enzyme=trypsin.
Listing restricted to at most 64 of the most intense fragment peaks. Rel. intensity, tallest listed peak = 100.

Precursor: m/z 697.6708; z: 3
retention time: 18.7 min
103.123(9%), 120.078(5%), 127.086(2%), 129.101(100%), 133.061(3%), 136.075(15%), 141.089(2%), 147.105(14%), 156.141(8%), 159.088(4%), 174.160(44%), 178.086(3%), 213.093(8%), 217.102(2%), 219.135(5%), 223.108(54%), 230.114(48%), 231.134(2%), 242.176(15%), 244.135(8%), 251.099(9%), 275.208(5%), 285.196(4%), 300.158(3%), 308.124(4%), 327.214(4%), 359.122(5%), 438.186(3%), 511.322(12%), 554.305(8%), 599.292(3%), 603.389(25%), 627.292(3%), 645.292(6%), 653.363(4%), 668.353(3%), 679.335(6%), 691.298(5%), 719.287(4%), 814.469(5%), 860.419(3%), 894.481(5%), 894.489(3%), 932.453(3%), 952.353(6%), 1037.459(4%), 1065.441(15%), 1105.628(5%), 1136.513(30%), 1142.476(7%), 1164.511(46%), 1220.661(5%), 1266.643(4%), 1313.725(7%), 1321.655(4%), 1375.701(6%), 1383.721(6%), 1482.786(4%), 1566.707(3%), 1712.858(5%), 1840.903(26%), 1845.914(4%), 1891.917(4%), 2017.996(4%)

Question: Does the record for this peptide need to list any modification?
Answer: No, none.

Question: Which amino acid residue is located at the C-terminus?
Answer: Lysine, symbol K.

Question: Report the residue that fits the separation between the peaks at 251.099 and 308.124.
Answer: The interval measures 57.025 and matches glycine (G), residue mass 57.021.

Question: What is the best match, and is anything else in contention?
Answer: SYGADDVYDYKDPDVIKK (secure, 99%)

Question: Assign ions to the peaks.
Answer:
275.208 y2
814.469 y7
1105.628 y9
1220.661 y10
1383.721 y11
1482.786 y12
1712.858 y14
1840.903 y16
251.099 b2
308.124 b3
129.101 y1-18
223.108 a2
359.122 GADD internal
136.075 imm Y

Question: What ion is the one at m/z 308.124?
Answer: The ion at m/z 308.124 is b3, corresponding to the first 3 residues (SYG), charge 1+.

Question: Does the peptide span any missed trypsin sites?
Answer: 2 left uncut: after K11 and K17.

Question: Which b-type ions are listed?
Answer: b2 and b3.

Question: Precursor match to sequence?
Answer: Using the theoretical m/z of 697.6687, one obtains an error of +2.9 ppm.